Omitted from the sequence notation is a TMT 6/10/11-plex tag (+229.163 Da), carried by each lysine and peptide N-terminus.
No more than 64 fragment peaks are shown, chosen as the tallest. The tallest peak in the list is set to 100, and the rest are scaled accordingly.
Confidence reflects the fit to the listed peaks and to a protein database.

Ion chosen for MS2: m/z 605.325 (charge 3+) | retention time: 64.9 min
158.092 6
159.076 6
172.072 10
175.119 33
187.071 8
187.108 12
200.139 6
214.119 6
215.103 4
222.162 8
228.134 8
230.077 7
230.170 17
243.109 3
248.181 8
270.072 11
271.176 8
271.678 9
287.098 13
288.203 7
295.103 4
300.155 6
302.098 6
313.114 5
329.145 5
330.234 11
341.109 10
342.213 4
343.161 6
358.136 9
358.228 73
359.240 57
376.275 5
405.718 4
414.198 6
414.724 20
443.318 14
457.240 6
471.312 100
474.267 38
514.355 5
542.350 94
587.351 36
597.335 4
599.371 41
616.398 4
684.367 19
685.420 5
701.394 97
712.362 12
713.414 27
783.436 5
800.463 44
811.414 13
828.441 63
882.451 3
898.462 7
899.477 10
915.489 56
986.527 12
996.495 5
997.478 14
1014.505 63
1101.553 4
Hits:
#1 QIAGNDADVNLDALR 99%
Modified residues: only the fixed ones; Monoisotopic mass: 1812.9533 Da; Neutral mass: 1812.953 Da
Fragment annotation:
158.092 6 y1-NH3
159.076 6 internal DA-CO
172.072 10 internal GN
175.119 33 y1
187.071 8 internal DA
187.108 12 internal DV-CO
200.139 6 internal NL-CO
214.119 6 internal VN
215.103 4 internal DV
222.162 8 n/a
228.134 8 internal NL
230.077 7 internal ND
230.170 17 tag ion
243.109 3 internal AGN
248.181 8 n/a
270.072 11 n/a
271.176 8 y2-NH3
271.678 9 n/a
287.098 13 internal GND
288.203 7 y2
295.103 4 n/a
300.155 6 internal LDA
302.098 6 internal DAD
313.114 5 n/a
329.145 5 internal DVN
330.234 11 a1
341.109 10 n/a
342.213 4 y3-NH3
343.161 6 internal NLD
358.136 9 internal AGND
358.228 73 b1
359.240 57 y3
376.275 5 n/a
405.718 4 n/a
414.198 6 internal NLDA
414.724 20 n/a
443.318 14 a2
457.240 6 y4-NH3
471.312 100 b2
474.267 38 y4
514.355 5 a3
542.350 94 b3
587.351 36 y5
597.335 4 n/a
599.371 41 b4
616.398 4 n/a
684.367 19 y6-NH3
685.420 5 a5
701.394 97 y6
712.362 12 n/a
713.414 27 b5
783.436 5 y7-NH3
800.463 44 y7
811.414 13 b6-NH3
828.441 63 b6
882.451 3 b7-NH3
898.462 7 y8-NH3
899.477 10 b7
915.489 56 y8
986.527 12 y9
996.495 5 b8-H2O
997.478 14 b8-NH3
1014.505 63 b8
1101.553 4 y10

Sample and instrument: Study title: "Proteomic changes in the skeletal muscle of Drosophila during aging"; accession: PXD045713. This one is from Drosophila melanogaster. Sample conditions: run type: fraction series; strain: w1118; material: thorax (skeletal muscle), male; mixed conditions: age 1 week and 8 weeks; fraction: 7. Proteins were subjected to digestion with trypsin. Measured on Orbitrap Fusion (HCD).